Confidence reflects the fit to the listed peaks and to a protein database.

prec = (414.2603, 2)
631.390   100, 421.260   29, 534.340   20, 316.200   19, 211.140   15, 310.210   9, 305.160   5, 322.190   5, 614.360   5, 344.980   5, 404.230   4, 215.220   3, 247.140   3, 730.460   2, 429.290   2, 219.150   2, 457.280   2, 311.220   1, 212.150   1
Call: PVPIVFR
Reliability: very strong, 99%
Close rivals: none close
PTMs: none
Elemental formula: C41H66N10O8
Calculated mass: 826.5065 Da
Cleavages seen: 5 of 6
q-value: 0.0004
Annotated peaks:
322.190 → y2
421.260 → y3
534.340 → y4
631.390 → y5
316.200 → y5^2
730.460 → y6
305.160 → y2-NH3
404.230 → y3-NH3
614.360 → y5-NH3
310.210 → internal-VPI
457.280 → internal-PIVF

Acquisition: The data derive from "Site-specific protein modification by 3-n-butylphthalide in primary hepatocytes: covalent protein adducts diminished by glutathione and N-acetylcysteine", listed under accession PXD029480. The sample was sourced from Rattus norvegicus. Digestion was done with trypsin. Analysis was carried out on Q Exactive HF-X.